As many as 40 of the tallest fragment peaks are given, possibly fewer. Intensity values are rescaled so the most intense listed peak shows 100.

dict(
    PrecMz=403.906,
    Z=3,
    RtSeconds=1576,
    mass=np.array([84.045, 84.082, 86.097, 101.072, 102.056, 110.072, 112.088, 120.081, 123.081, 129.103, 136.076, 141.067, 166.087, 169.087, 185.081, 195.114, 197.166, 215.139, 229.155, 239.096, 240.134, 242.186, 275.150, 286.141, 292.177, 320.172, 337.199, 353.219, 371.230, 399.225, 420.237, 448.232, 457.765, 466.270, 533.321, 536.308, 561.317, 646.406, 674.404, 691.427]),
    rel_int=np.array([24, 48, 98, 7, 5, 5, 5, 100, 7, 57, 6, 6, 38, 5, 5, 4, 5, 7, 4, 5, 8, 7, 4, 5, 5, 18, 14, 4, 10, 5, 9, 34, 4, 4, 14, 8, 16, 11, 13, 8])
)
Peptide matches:
* RYQIIKELF: 99%
Elemental formula: C58H92N14O14
Monoisotopic mass: 1208.6917 Da
Explained intensity: 75%
Bond coverage: 6 of 8
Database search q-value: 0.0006
Species: Nitrospira moscoviensis
Stretches of unproven order: R1-Y2, K6-E7
What each peak is:
mz,ion
84.045,imm. E-H2O
84.082,imm. K-NH3
86.097,imm. L/I
101.072,imm. Q
102.056,imm. E
112.088,imm. R-NH3
120.081,imm. F
136.076,imm. Y
166.087,y1
242.186,internal IK
292.177,a2
320.172,b2
353.219,internal IKE-H2O
371.230,internal IKE
420.237,a3
448.232,b3
466.270,b7²⁺
533.321,a4
536.308,y4
561.317,b4
646.406,a5
674.404,b5

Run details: Sample: Nitrospira moscoviensis. Conditions of this sample: strain: M-1; genome: NZ_CP011801.1; material: cells; medium: NOB mineral salts medium with nitrite; setting: membrane bioreactor, steady state; extract: membrane protein fraction (DDM solubilised). Proteolysis was carried out with chymotrypsin. Instrument of acquisition: Q Exactive.